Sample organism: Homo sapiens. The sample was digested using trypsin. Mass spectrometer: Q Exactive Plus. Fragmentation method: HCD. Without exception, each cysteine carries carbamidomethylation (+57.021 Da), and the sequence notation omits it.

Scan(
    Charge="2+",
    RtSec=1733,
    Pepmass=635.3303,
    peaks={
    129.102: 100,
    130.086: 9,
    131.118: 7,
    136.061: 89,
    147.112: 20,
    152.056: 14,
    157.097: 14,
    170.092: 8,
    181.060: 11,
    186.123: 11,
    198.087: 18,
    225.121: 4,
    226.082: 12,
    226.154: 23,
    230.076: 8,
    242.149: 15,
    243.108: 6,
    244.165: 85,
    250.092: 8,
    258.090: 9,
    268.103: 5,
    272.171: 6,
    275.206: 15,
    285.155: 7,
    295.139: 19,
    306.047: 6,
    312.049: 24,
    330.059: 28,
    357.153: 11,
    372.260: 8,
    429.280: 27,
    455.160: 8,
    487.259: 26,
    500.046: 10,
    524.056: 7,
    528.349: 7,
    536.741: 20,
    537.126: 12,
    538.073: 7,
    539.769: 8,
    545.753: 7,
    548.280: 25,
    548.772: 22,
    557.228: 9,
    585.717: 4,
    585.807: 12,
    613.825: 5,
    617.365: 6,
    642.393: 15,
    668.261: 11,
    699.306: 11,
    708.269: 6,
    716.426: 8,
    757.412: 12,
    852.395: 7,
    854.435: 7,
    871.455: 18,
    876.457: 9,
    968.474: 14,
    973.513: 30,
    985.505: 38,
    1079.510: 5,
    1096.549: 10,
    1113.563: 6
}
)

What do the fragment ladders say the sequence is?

Charge 2+ and m/z 635.3303 put the neutral mass of the precursor at 1268.646 Da.

y ladder from the C-terminus, baseline water + proton = 19.018:
y1 147.112: +128.094 = K
y2 244.165: +97.053 = P
y3 372.260: +128.095 = K
y4 429.280: +57.020 = G
y5 528.349: +99.069 = V
y6 642.393: +114.044 = N
y7 757.412: +115.019 = D
y8 871.455: +114.043 = N
y9 985.505: +114.050 = N
y10 1113.563: +128.058 = Q
Interval from the last y ion to the full peptide (MH+): 156.09 = perhaps R, or G + V (order unknown)

b ions, from the N-terminus, starting at a proton (1.007):
b? 157.097: +156.090 = perhaps R, or G + V (order unknown)
b? 285.155: +128.058 = Q

What the steps support is (156.090 Da)QNNDNVGKPK; they leave the rest open.

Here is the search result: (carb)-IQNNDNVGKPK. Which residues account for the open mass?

156.090 Da is (carb)-I, whose residues add up to 156.090.
Whole peptide: calculated 1268.647 Da, measured 1268.646.

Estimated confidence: 90%
Peak labels: 129.102 a1+; 244.165 y2+; 985.505 y9+; 429.280 y4+; 548.280 y10-H2O++; 226.154 y2-H2O+; 548.772 y10-NH3++; 147.112 y1+; 871.455 y8+; 642.393 y6+; 968.474 y9-NH3+; 157.097 b1+; 757.412 y7+; 186.123 int. GK; 357.153 int. QNN; 130.086 y1-NH3+; 372.260 y3+; 230.076 int. ND; 285.155 b2+; 528.349 y5+; 854.435 y8-NH3+; 1113.563 y10+; 243.108 int. QN